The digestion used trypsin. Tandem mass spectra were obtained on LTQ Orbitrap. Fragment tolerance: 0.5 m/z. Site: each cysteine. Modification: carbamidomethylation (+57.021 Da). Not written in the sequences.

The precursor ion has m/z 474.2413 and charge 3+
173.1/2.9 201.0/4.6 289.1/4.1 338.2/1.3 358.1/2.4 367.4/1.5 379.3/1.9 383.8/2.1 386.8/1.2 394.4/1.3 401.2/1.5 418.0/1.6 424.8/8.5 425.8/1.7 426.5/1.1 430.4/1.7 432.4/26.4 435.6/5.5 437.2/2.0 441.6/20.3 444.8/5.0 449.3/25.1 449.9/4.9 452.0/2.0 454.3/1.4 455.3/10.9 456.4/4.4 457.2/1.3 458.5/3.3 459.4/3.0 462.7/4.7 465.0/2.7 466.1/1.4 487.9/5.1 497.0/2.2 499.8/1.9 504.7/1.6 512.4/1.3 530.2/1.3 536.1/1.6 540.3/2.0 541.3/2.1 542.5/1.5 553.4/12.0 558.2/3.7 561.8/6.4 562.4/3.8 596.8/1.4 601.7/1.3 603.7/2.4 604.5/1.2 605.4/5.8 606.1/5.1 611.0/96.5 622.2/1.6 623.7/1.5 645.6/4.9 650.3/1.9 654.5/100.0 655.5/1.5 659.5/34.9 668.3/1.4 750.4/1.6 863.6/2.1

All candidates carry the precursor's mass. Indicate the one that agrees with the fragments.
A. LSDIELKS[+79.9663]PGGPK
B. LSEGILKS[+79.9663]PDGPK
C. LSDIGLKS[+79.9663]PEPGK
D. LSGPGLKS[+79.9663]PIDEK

Answer: A
Series b and y, matched ions: 12 for A, 6 for B, 6 for C and 6 for D.

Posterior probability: 0.99
Peak identities: a2 (173.1), b2 (201.0), y4 (358.1), y8^2+ (432.4), y5-H2O (437.2), precursor-H3PO4^3+ (441.6), y5 (455.3), y5 iso1 (456.4), y9^2+ (497.0), y10^2+ (553.4), b5 (558.2), y11-H3PO4^2+ (561.8), y12-H3PO4^2+ (605.4), y11^2+ (611.0), y12^2+ (654.5)